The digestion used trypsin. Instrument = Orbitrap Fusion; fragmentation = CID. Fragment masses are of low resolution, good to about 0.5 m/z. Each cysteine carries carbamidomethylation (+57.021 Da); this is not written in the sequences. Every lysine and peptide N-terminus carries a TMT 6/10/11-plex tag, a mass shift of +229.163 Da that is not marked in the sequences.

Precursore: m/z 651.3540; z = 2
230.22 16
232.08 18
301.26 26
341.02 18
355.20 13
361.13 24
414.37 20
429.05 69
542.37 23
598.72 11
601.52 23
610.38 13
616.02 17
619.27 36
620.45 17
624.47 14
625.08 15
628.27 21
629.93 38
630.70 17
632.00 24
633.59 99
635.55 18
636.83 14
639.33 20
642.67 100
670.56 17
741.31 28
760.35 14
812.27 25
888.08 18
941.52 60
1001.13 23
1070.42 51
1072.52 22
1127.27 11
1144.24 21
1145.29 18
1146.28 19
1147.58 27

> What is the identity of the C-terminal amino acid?
Arginine [R].

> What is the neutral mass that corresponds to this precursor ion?
With 1.00728 as the proton mass, (m/z − 1.00728) × 2 = 1300.693 Da.

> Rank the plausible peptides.
ALQQAAEEGR, probability 99%

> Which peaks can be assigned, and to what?
232.08 = y2; 301.26 = b1; 361.13 = y3; 414.37 = b2; 542.37 = b3; 632.00 = y6; 642.67 = parent-H2O^2+; 741.31 = b5; 760.35 = y7; 812.27 = b6; 888.08 = y8; 941.52 = b7; 1070.42 = b8